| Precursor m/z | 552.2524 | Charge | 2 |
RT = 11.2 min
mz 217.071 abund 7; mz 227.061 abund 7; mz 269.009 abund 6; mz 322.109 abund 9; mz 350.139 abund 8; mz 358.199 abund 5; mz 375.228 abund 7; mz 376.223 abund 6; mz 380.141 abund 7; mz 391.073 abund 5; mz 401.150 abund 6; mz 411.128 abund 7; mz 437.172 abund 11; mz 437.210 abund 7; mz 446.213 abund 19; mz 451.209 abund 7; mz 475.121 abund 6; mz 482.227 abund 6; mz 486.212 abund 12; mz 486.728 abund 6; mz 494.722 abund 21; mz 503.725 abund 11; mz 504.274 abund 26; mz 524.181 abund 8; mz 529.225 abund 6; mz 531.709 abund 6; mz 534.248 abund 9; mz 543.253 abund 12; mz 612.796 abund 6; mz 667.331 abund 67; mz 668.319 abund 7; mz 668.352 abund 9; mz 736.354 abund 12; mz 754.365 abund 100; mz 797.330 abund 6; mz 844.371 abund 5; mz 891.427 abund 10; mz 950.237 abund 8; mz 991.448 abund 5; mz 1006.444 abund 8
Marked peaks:
- 375.228: y3 +SLR
- 504.274: y4 +E
- 667.331: y5 +Y
- 754.365: y6 +S
- 891.427: y7 +H
- 446.213: y7(2+)
- 1006.444: y8 +D
- 503.725: y8(2+)
- 350.139: b3 +PDH
- 437.172: b4 +S
- 358.199: y3-NH3
- 736.354: y6-H2O
- 437.210: y7-H2O(2+)
- 494.722: y8-H2O(2+)
- 543.253: parent-H2O(2+)
- 380.141: internal-SYE
Proposed peptides:
* PDHSYESLR (prob. 99%)
Modified residues: none; Elemental formula: C47H70N14O17; Theoretical neutral mass: 1102.5043 Da; Mass error: -12.8 ppm; Cleavages seen: 6 of 8; Precursor neutral mass: 1102.490 Da; Cleavage: one end was not made by the enzyme; Residues whose order the peaks leave open: S7-R9

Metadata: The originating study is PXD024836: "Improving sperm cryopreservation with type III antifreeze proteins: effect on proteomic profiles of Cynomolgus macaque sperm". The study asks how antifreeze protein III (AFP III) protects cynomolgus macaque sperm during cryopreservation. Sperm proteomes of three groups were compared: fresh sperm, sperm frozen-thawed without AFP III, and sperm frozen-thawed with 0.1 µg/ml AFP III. Recorded for this sample: organism: Macaca fascicularis; material: sperm. Peptides were produced with trypsin as the protease. The mass spectrometer was timsTOF Pro.